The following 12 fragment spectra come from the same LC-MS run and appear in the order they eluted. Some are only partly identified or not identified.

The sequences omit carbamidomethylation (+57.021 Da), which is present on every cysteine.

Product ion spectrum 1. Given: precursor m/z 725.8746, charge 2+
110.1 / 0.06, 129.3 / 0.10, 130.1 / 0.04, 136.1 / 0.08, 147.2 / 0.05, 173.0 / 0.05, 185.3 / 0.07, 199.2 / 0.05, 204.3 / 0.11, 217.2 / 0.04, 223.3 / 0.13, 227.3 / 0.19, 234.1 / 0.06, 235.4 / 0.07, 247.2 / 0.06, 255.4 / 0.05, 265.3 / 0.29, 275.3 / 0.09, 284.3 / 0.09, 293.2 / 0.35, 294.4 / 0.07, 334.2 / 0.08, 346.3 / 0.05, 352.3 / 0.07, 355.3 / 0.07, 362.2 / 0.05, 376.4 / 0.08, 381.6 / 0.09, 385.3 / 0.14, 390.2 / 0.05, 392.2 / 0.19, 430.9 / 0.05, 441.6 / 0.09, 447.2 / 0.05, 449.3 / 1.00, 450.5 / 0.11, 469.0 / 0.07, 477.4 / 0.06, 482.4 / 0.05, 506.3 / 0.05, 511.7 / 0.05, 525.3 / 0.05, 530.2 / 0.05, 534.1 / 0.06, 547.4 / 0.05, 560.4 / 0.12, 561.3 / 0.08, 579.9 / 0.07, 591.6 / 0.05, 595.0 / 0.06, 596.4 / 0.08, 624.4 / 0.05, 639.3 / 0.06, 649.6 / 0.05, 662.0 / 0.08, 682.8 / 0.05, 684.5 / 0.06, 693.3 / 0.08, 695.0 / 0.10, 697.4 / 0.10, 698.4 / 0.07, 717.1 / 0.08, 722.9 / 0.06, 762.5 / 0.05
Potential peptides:
  EYVIALHM[Oxidation]TTAGK selected as M+1 (very strong)
PTMs: oxidation on M8
Peak labels: immonium H at 110.1, y1-H2O at 129.3, immonium Y at 136.1, y1 at 147.2, y2 at 204.3, a2 at 265.3, y3 at 275.3, b2 at 293.2, y4 at 376.4, y7++ at 381.6, b3 at 392.2, y6 at 624.4

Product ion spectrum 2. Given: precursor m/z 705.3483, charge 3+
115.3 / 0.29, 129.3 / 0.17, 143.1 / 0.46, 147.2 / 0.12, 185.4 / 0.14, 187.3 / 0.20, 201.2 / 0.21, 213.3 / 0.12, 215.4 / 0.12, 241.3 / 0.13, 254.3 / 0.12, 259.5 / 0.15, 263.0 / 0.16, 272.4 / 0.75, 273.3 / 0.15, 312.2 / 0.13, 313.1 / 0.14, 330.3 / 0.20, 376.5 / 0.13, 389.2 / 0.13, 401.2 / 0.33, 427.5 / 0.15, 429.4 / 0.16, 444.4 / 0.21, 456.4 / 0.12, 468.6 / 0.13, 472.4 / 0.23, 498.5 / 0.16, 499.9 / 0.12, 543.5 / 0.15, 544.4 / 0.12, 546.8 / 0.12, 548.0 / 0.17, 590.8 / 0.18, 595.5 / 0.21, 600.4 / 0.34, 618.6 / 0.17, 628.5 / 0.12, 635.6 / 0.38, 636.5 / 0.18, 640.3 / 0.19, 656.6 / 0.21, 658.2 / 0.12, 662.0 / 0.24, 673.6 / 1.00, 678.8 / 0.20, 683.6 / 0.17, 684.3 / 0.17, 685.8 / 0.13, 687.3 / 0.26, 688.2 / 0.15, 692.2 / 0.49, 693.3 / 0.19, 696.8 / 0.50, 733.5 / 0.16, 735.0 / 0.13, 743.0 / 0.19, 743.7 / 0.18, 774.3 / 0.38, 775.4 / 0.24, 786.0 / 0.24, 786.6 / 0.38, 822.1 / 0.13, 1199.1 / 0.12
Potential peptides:
  AAEEAASTLASSIHPEQCIK selected as M+1 (strong)
PTMs: only the fixed ones
Peak labels: a2 at 115.3, b2 at 143.1, y1 at 147.2, b3 or b6++ at 272.4, b4 at 401.2, y7++ at 456.4, b5 at 472.4, b6 at 543.5, y11++ at 635.6, y12++ at 692.2, y6 at 774.3, y6 isotope at 775.4, y14++ at 786.0

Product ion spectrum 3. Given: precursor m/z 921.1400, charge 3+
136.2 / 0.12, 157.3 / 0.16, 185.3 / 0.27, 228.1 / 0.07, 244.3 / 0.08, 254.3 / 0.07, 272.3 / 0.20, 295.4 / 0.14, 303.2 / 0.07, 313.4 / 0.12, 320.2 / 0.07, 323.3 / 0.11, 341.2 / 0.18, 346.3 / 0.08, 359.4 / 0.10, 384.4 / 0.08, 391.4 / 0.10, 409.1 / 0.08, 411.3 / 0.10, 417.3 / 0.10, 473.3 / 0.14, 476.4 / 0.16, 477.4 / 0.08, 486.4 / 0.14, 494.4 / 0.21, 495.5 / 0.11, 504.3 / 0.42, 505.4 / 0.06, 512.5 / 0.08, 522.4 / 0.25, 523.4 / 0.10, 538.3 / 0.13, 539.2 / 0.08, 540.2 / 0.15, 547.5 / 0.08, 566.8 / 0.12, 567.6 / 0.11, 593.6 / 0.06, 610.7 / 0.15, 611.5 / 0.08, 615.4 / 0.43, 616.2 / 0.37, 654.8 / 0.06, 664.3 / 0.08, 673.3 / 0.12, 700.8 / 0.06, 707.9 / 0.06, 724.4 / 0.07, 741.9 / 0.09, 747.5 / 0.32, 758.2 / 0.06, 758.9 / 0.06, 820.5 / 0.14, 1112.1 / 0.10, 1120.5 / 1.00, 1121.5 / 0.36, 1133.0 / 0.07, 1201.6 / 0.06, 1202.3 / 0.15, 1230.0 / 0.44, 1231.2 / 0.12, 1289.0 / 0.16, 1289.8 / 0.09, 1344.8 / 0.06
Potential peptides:
  LASSYPSQAGVALTAN[Deamidated]PGPSAPLHSNPR (moderate)
  LASSYPSQAGVALTANPGPSAPLHSNPR selected as M+1 (very weak)
  LASSYPSQ[Deamidated]AGVALTANPGPSAPLHSNPR (very weak)
Peak labels, taking the likeliest candidate: immonium Y at 136.2, a2 or y1-H2O at 157.3, b2 at 185.3, a3 at 244.3, y2 or b3 at 272.3, b4-H2O at 341.2, b4 at 359.4, y4 at 473.3, a5 at 494.4, b5-H2O at 504.3, b5-H2O isotope at 505.4, b5 at 522.4, b5 isotope at 523.4, y12++ at 615.4, y23+++ at 747.5, b16-H2O++ at 758.2, y15++ at 758.9, y7 at 820.5, y23++ at 1120.5, y24++ at 1202.3, y12 at 1230.0, y13 at 1344.8

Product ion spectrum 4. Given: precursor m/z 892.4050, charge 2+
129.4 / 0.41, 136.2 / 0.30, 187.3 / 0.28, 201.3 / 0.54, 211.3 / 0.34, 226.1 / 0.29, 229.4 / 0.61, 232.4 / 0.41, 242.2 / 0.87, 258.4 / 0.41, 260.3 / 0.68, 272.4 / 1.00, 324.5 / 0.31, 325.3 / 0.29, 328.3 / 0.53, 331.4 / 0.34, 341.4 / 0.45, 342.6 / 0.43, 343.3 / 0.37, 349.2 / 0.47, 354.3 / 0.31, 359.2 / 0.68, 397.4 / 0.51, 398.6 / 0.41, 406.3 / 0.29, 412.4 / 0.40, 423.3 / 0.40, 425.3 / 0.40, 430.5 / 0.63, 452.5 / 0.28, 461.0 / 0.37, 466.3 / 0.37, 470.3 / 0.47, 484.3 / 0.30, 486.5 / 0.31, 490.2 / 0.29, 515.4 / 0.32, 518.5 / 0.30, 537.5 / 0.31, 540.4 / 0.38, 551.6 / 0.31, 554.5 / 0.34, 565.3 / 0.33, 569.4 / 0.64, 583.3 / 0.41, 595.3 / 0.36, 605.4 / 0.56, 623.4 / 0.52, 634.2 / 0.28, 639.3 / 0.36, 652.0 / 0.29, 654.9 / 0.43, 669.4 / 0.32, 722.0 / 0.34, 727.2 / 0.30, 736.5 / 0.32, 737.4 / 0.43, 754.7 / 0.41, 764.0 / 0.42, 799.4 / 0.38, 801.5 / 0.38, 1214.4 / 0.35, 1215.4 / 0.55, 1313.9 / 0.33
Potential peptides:
  EVLQVGEMIDDMEM[Oxidation]K selected as M+1 (moderate)
  EVLQVGEMIDDM[Oxidation]EMK selected as M+1 (very weak)
Peak labels, taking the likeliest candidate: a2 at 201.3, b2-H2O at 211.3, b2 at 229.4, b3-NH3 at 325.3, y3-NH3 at 406.3, y3 at 423.3, b4-H2O at 452.5, b4 at 470.3, y4 at 554.5, b5 at 569.4, y5 at 669.4, y10 at 1214.4, y11 at 1313.9

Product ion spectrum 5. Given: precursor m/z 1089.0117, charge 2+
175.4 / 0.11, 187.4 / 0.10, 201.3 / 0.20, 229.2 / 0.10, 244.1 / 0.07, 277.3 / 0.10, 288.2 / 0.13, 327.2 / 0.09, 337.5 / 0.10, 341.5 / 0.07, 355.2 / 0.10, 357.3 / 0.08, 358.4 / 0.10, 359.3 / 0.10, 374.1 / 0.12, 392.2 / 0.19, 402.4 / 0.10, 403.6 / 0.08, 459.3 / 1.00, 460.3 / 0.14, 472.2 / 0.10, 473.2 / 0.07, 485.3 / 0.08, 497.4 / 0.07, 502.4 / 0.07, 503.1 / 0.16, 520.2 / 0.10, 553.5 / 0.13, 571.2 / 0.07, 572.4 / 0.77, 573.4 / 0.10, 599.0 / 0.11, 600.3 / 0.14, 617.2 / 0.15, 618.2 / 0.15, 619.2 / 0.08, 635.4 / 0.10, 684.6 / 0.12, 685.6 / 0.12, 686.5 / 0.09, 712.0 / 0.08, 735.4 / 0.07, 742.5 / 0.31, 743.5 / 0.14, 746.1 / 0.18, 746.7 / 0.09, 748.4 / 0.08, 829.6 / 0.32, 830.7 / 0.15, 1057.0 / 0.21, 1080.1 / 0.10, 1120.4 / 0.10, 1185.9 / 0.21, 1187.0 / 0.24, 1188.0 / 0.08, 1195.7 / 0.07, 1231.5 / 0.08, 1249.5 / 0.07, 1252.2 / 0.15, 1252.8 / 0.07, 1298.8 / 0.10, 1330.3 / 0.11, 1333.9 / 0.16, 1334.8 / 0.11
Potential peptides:
  ENEM[Oxidation]DENLEQVSGIIGNLR selected as M+1 (moderate)
  ENEM[Oxidation]DEN[Deamidated]LEQVSGIIGNLR (very weak)
Peak labels, taking the likeliest candidate: y1 at 175.4, b2 at 244.1, y2 at 288.2, b3-H2O at 355.2, y3 at 402.4, y4 at 459.3, y4 isotope at 460.3, b4-H2O at 502.4, b4-NH3 at 503.1, b4 at 520.2, y5 at 572.4, y5 isotope at 573.4, b5-H2O at 617.2, b5 at 635.4, y7 at 742.5, y7 isotope at 743.5, y8 at 829.6, y8 isotope at 830.7, b9 at 1120.4, y11 at 1185.9, b10-NH3 at 1231.5, y12 at 1298.8

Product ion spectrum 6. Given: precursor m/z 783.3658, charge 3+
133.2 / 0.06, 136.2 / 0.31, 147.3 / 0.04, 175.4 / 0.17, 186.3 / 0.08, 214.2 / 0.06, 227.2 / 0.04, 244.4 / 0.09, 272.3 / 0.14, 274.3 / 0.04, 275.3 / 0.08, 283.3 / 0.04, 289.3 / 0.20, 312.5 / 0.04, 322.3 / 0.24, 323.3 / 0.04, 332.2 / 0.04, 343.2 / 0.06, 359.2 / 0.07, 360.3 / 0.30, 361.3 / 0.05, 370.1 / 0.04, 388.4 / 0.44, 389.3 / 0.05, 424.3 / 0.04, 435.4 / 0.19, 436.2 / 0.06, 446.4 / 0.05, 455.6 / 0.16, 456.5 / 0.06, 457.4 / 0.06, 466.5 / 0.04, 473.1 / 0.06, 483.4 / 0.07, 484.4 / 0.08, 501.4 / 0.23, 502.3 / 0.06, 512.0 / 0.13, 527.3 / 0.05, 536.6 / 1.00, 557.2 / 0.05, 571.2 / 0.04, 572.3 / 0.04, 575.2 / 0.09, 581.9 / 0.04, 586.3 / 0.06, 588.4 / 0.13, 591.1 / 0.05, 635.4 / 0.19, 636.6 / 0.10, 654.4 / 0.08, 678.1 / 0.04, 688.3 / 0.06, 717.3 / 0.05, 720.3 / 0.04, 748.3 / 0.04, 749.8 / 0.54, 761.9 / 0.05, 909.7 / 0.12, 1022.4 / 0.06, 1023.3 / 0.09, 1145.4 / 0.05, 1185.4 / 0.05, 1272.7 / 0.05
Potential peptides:
  SSNVLSEDQDSYLCNVTLFR selected as M+1 (moderate)
  SSNVLSEDQ[Deamidated]DSYLCNVTLFR (very weak)
Peak labels, taking the likeliest candidate: immonium Y at 136.2, a2 at 147.3, y1 or b2 at 175.4, b3-NH3 at 272.3, b3 at 289.3, y2 at 322.3, a4 at 360.3, b4 at 388.4, b4 isotope at 389.3, y3 at 435.4, y3 isotope at 436.2, y7++ at 455.6, b5-H2O at 483.4, b5-NH3 at 484.4, b5 at 501.4, b5 isotope at 502.3, y8++ at 512.0, y4 at 536.6, b6 at 588.4, y5 at 635.4, y5 isotope at 636.6, y6 at 749.8, y7 at 909.7, y10 at 1272.7

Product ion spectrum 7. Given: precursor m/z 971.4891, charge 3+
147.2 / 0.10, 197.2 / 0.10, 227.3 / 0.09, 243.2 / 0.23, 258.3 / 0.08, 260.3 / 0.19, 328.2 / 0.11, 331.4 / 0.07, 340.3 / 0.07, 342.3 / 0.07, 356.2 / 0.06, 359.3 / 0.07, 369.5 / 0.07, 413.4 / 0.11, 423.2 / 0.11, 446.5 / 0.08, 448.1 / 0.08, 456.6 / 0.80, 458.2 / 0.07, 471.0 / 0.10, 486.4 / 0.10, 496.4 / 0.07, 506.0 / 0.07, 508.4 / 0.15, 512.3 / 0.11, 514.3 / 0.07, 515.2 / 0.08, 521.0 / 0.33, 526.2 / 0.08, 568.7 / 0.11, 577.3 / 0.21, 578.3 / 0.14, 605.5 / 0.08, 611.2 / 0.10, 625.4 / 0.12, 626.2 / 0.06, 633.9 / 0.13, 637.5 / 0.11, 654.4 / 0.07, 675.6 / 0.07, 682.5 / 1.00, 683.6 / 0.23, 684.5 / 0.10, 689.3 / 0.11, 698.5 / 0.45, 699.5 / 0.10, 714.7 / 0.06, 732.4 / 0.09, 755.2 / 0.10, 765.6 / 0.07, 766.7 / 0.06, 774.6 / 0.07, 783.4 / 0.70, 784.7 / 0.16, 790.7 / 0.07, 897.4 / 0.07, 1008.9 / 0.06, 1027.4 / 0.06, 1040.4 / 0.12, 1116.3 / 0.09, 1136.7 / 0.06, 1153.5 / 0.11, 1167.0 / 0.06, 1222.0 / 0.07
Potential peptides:
  QHFIQEEQILEIDCTMLTPEPVLK selected as M+1 (strong)
PTMs: only the fixed ones
Peak labels: y1 at 147.2, y2-NH3 at 243.2, y2 at 260.3, y3 at 359.3, b3 at 413.4, y4 at 456.6, b4-H2O at 508.4, b8++ at 521.0, b4 at 526.2, b9++ at 577.3, b10++ at 633.9, b5-NH3 at 637.5, b5 at 654.4, y6 at 682.5, y6 isotope at 683.6, b11++ at 698.5, b12++ at 755.2, y7 or b6 at 783.4, b8 at 1040.4, b9-NH3 at 1136.7, b9 at 1153.5

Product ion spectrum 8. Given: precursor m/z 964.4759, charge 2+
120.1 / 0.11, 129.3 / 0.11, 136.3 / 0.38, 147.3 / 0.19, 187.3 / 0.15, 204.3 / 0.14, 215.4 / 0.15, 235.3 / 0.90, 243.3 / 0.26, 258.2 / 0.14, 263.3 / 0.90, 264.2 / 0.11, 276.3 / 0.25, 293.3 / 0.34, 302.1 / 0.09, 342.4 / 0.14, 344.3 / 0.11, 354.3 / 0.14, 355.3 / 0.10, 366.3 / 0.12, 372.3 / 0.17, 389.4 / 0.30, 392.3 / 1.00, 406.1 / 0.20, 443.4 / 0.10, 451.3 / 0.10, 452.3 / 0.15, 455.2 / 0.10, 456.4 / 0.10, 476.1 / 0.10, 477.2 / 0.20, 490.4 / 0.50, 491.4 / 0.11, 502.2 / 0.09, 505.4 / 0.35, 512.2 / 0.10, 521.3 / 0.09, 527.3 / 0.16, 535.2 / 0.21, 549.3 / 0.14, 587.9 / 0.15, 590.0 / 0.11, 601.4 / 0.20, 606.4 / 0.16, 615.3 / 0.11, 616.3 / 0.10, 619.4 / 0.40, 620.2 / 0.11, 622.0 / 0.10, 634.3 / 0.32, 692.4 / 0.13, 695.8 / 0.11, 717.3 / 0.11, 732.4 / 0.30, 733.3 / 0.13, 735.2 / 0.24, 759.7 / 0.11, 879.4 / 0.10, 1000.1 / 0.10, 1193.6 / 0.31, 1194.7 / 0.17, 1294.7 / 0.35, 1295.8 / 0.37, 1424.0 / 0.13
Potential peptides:
  VYELETGEQFLETIEK (very strong)
PTMs: none
Peak labels: immonium F at 120.1, immonium Y at 136.3, y1 at 147.3, a2 at 235.3, y2-H2O at 258.2, b2 at 263.3, y2 at 276.3, y3-NH3 at 372.3, y3 at 389.4, b3 at 392.3, y4 at 490.4, y4 isotope at 491.4, b4 at 505.4, y5-H2O at 601.4, a5 at 606.4, y5 at 619.4, y5 isotope at 620.2, b5 at 634.3, b6-H2O at 717.3, y6 at 732.4, y6 isotope at 733.3, y7 at 879.4, y10 at 1193.6, y10 isotope at 1194.7, y11 at 1294.7

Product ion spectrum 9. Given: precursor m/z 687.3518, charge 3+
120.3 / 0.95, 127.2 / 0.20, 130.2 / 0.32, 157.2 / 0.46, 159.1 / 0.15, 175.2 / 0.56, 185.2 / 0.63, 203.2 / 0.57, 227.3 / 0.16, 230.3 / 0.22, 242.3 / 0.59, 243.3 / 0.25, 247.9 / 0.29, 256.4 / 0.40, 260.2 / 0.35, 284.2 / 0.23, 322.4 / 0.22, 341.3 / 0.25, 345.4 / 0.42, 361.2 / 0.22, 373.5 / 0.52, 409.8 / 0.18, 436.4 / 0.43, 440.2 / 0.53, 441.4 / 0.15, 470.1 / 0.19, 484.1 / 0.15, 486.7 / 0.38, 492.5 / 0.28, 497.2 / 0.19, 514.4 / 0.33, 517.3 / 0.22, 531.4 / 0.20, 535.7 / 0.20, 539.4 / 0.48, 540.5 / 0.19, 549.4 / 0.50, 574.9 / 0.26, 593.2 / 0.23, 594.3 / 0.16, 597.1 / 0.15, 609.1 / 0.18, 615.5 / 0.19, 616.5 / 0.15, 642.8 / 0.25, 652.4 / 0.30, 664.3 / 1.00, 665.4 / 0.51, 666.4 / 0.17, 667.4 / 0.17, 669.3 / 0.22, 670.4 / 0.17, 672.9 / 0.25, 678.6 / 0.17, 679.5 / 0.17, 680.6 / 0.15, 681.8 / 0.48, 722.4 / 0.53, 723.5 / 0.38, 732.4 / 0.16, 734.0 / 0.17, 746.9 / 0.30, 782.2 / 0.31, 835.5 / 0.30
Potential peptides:
  TTGIIETQFSFK[Carbamyl]DLNFR (strong)
PTMs: carbamylation on K12
Peak labels: immonium F at 120.3, y1-H2O at 157.2, y1 at 175.2, b2 at 203.2, b3 at 260.2, y2 at 322.4, y3 at 436.4, y8++ at 535.7, y4 at 549.4, y9++ at 609.1, b6 at 615.5, y10++ at 672.9, prec-H2O+++ at 681.8, y6 at 835.5

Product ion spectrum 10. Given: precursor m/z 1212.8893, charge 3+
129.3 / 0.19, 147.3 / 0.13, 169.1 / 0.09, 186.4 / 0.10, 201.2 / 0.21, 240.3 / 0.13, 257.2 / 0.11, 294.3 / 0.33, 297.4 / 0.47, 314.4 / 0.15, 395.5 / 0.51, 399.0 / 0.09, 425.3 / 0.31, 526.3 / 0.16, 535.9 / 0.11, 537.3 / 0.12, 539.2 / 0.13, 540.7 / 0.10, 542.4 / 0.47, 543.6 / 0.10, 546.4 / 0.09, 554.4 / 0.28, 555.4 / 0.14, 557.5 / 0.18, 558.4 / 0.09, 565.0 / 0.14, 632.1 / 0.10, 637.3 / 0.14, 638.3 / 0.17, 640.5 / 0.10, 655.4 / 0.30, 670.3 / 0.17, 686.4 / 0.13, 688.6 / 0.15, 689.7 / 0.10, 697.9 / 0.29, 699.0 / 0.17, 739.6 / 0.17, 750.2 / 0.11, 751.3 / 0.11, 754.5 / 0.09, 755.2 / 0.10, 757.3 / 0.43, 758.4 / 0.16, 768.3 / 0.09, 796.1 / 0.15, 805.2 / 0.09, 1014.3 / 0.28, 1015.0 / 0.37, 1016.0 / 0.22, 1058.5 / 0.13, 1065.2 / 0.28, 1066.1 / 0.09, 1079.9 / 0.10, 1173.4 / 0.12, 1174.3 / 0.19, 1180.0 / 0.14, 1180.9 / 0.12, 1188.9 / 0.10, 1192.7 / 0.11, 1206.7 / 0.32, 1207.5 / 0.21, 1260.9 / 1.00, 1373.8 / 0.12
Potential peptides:
  EALKDEYDDLSDLTPAQQETLSDWDSQFTFK selected as M+1 (weak)
  EALKDEYDDLSDLTPAQQ[Deamidated]ETLSDWDSQFTFK (very weak)
  EALKDEYDDLSDLTPAQ[Deamidated]QETLSDWDSQFTFK (very weak)
Peak labels, taking the likeliest candidate: y1 at 147.3, b2 at 201.2, y2 at 294.3, b3 at 314.4, y3 at 395.5, b7++ or b4-NH3 at 425.3, y4 at 542.4, y4 isotope at 543.6, b5 at 557.5, b5 isotope at 558.4, b11++ at 640.5, y5 at 670.3, b6 at 686.4, b12++ at 697.9, y6-H2O at 739.6, b13++ at 754.5, y6 at 757.3, y6 isotope at 758.4, b14++ at 805.2, y8 at 1058.5, y18++ at 1065.2, y9 at 1173.4, b21++ at 1188.9, b10 at 1192.7, prec-H2O+++ at 1206.7, y10 at 1260.9, y11 or b24-H2O++ at 1373.8

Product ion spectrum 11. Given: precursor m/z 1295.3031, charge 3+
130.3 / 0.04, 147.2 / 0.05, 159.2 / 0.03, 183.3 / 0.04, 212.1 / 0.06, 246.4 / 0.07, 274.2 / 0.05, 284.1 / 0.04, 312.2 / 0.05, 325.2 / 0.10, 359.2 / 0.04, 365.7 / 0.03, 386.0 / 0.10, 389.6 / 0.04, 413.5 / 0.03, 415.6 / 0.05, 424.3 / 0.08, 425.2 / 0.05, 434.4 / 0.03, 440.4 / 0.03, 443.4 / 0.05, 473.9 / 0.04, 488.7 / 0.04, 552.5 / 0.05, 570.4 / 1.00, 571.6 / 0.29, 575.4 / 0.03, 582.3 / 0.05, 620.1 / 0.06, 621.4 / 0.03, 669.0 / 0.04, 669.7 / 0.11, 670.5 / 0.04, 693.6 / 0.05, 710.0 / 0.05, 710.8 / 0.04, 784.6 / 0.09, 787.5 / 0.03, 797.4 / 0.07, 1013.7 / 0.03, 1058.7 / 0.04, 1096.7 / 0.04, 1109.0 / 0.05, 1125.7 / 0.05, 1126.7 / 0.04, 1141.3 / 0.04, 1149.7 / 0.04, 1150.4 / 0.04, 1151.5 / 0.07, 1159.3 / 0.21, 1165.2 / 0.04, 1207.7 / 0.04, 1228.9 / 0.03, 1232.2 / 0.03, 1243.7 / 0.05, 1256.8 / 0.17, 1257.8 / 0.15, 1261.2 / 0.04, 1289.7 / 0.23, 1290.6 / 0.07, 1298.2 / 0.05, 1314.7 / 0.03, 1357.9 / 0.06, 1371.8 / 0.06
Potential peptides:
  QTRPVQSWLCDPDAMEQGDTPLTMLQSQVPNIVK selected as M+1 (moderate)
Peak labels: y1 at 147.2, immonium W at 159.2, y2 at 246.4, y5-H2O at 552.5, y5 at 570.4, b5 at 582.3, y6 at 669.7, y6 isotope at 670.5, y14++ at 784.6, b9 at 1096.7, y10 at 1125.7, y10 isotope at 1126.7, y12 at 1357.9, b11 at 1371.8

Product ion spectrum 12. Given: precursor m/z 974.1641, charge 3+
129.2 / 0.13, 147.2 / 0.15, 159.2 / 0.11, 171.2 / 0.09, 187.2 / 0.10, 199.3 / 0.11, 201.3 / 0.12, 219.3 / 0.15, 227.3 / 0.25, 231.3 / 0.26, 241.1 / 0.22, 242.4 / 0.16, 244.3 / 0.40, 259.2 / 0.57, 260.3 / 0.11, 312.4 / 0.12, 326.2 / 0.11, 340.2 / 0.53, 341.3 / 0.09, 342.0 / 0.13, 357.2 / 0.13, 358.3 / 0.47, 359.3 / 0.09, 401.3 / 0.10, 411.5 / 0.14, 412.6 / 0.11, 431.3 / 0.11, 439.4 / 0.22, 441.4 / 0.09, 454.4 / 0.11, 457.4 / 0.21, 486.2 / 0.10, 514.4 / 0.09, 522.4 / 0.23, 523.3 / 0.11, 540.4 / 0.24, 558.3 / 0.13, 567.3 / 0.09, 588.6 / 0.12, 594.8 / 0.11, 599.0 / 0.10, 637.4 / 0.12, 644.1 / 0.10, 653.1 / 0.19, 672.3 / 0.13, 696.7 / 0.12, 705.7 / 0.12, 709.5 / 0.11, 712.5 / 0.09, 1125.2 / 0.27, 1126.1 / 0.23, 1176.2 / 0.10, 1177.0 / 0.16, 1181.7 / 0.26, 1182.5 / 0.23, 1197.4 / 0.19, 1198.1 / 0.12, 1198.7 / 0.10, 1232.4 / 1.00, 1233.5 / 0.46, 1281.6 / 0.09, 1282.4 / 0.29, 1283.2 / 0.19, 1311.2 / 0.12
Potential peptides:
  EEVVTIDTWMQGLLKPTCLYGQLPK selected as M+1 (weak)
  EEVVTIDTWMQ[Deamidated]GLLKPTCLYGQLPK (very weak)
Peak labels, taking the likeliest candidate: y1-H2O at 129.2, y1 at 147.2, immonium W at 159.2, y2-NH3 at 227.3, a2 at 231.3, y2 at 244.3, b2 at 259.2, b3-H2O at 340.2, y3 at 357.2, b3 at 358.3, b3 isotope at 359.3, b4 at 457.4, b5-H2O or y9++ at 540.4, b5 at 558.3, y11++ at 653.1, y12++ at 709.5, y18+++ at 712.5, y19++ at 1125.2, y21++ at 1232.4

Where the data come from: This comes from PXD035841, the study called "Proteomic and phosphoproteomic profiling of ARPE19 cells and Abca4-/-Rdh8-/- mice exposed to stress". Species listed for the study: Homo sapiens and Mus musculus. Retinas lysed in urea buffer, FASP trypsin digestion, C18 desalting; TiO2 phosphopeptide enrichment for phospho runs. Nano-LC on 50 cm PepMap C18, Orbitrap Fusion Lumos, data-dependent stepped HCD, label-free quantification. The sample: genotype: Abca4-/-Rdh8-/- double knockout; material: retina. Enzyme used for proteolysis: trypsin. Fragment spectra were generated by HCD and measured on Orbitrap Fusion Lumos. Low-resolution MS/MS; allow 0.5 m/z on fragment masses.